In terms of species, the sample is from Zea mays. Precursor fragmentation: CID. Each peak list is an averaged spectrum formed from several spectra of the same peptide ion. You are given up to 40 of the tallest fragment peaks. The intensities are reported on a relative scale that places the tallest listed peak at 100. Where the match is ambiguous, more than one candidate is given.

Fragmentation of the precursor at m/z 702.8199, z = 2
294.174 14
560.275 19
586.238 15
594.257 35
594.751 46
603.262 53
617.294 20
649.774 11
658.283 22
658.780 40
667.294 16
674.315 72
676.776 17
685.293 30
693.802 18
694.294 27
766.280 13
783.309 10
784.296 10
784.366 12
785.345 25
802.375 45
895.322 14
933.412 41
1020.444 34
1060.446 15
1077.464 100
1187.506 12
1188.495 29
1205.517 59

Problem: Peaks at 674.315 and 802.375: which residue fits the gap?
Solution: The peaks are 128.060 apart, matching glutamine (Q) with residue mass 128.059.

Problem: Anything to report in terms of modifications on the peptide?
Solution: No modification to report.

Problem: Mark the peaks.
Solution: y2 = 294.174, y4 = 560.275, y5 = 617.294, y6 = 674.315, y7 = 802.375, y8 = 933.412, y9 = 1020.444, y10 = 1077.464, y11 = 1205.517, y12^2 = 667.294, y7-18 = 784.366, y7-17 = 785.345, y10-17 = 1060.446, y11-18 = 1187.506, y11-17 = 1188.495, y11-18^2 = 594.257, y11-17^2 = 594.751, y12-18^2 = 658.283, y12-17^2 = 658.780, precursor-18^2 = 693.802, precursor-17^2 = 694.294

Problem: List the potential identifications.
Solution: AQQGSMQGGHEFK
Match probability: 99%

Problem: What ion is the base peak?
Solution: It is y10 at m/z 1077.464: the last 10 residues (GSMQGGHEFK), charge 1+.

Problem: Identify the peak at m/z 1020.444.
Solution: You are looking at y9 at m/z 1020.444, which corresponds to the last 9 residues (SMQGGHEFK), charge 1+.

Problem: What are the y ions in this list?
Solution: y2, y4, y5, y6, y7, y8, y9, y10, y11 and y12.